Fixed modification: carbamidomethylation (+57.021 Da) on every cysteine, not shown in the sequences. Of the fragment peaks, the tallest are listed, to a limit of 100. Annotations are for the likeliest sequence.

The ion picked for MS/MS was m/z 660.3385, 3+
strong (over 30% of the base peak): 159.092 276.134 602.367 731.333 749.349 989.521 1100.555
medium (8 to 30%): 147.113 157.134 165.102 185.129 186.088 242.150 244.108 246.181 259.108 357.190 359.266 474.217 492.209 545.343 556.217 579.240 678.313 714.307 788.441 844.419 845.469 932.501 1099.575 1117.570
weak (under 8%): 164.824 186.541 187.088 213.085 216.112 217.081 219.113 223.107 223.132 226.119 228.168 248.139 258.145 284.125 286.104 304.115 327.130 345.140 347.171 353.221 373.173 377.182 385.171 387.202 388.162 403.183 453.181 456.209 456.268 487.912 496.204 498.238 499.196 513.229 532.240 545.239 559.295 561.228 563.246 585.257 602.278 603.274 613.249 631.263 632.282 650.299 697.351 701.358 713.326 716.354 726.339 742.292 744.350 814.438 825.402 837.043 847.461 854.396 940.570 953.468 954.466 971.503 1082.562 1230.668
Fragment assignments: 147.11: y1 +K, 246.18: y2 +V, 359.27: y3 +L, 545.34: y4 +W, 602.37: y5 +G, 788.44: y6 +W, 845.47: y7 +G, 932.50: y8 +S, 989.52: y9 +G, 1117.57: y10 +Q, 559.30: y10++, 1230.67: y11 +I, 276.13: b2 +FQ, 377.18: b3 +T, 492.21: b4 +D, 579.24: b5 +S, 678.31: b6 +V, 749.35: b7 +A, 971.50: y9-H2O, 1099.58: y10-H2O, 1100.56: y10-NH3, 259.11: b2-NH3, 561.23: b5-H2O, 731.33: b7-H2O, 844.42: b8-H2O, 248.14: a2, 157.13: AI-CO internal, 185.13: AI internal, 186.09: QG internal, 216.11: GW-CO internal, 217.08: TD internal, 242.15: IQ internal, 244.11: GW internal, 258.15: SVA internal, 286.10: TDS-H2O internal, 304.12: TDS internal, 327.13: QTD-H2O internal, 345.14: QTD internal, 357.19: GWL internal, 373.17: DSVA internal, 388.16: GSGW internal, 403.18: TDSV internal, 159.09: W immonium
First choice: FQTDSVAIQGSGWGWLVK
P(correct): 0.99
Other candidates: n/a
Mods: none | Chemical formula: C92H135N23O26 | Calculated monoisotopic mass: 1977.9949 Da | Share of listed intensity explained: 80% | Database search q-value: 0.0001 | Protein match: Superoxide dismutase (sodA, A0A060HP82) | Protein positions: 129-146 | Organism: Nitrososphaera viennensis | Stretches of unproven order: F1-Q2

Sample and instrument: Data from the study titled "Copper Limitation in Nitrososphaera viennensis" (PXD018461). Organism(s): Nitrososphaera viennensis EN76. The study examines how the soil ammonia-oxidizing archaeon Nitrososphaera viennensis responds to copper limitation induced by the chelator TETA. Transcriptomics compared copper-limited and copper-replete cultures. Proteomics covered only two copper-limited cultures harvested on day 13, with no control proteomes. Recorded for this sample: strain: EN76; material: cells; treatment: copper limitation (TETA chelator); time: 13 days; extract: TRIzol protein extract. The proteins underwent trypsin digestion. The measurements were made on Q Exactive Plus. These are deconvoluted peaks, so an ion of higher charge, the precursor included, can appear at its 1+ m/z.